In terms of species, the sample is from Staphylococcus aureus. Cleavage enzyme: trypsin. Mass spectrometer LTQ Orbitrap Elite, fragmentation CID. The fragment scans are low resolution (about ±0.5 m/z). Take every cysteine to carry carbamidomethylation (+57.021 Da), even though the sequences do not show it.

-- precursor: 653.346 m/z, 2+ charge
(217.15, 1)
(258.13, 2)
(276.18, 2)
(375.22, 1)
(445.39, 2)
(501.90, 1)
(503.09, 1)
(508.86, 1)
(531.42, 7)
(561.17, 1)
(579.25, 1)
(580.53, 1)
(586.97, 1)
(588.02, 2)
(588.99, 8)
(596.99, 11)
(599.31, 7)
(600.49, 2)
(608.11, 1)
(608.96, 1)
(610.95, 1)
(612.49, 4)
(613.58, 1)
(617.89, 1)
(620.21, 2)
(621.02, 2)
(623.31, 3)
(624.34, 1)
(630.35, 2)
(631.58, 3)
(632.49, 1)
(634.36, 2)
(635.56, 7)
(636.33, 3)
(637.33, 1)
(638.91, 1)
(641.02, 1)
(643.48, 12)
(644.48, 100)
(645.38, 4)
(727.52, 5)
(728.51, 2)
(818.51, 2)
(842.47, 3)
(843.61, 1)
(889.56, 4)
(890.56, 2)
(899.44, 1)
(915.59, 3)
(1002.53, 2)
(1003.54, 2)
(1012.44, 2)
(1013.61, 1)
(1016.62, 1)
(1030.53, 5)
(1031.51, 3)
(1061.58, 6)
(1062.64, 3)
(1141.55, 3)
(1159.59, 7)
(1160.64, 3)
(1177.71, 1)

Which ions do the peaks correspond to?
ion	m/z
y5	630.35
y8 +AST	889.56
y8 2+	445.39
y10 +GD	1061.58
y10 2+	531.42
y11 2+ +M	596.99
b10	1030.53
b11 +E	1159.59
y2-H2O	258.13
y5-H2O	612.49
b10-H2O	1012.44
b11-H2O	1141.55
precursor-H2O 2+	644.48
y5-H2O isotope	613.58
y8 isotope	890.56
b10 isotope	1031.51
y10 isotope	1062.64
b11 isotope	1160.64

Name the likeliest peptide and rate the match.
IMGDASTRVVEK [99%]

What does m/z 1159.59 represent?
Ion b11 is the peak at m/z 1159.59: the first 11 residues (IMGDASTRVVE), charge 1+.

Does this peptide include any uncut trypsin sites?
Yes, 1: after R8.